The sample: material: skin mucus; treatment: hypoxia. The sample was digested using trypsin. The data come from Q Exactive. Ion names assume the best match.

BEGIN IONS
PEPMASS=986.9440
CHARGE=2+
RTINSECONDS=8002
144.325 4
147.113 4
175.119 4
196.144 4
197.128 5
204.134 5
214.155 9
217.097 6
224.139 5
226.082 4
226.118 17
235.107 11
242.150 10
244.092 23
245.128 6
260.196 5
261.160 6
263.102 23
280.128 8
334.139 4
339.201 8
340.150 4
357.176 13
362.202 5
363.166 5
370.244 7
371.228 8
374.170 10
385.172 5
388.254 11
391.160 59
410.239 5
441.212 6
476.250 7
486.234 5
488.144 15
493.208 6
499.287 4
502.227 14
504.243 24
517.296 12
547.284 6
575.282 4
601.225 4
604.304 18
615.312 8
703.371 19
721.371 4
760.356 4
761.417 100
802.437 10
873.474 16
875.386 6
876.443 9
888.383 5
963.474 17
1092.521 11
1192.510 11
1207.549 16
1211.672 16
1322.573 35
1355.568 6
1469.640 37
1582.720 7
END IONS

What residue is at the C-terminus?
K, that is, lysine.

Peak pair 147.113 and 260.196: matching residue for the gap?
For a gap of 113.083, the match is leucine or isoleucine (L/I), with residue mass 113.084.

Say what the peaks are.
y1: 147.113
int. QL-CO: 214.155
a2: 235.107
int. QL: 242.150
int. DQ: 244.092
int. PF: 245.128
y2: 260.196
int. LF: 261.160
b2: 263.102
int. DQL: 357.176
a3: 363.166
y3-H2O: 370.244
y3-NH3: 371.228
int. PFE: 374.170
y3: 388.254
b3: 391.160
a4: 476.250
b4-H2O: 486.234
y4-H2O: 499.287
int. PFEQ: 502.227
b4: 504.243
y4: 517.296
int. PFEQL: 615.312
y6: 761.417
y7: 876.443
y8: 963.474
y9: 1092.521
y10: 1207.549
y11: 1322.573
y12: 1469.640
y13: 1582.720

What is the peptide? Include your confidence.
FDQLFDDESDPFEQLK 0.99

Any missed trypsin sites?
There are none.

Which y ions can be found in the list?
y1, y2, y3, y4, y6, y7, y8, y9, y10, y11, y12 and y13.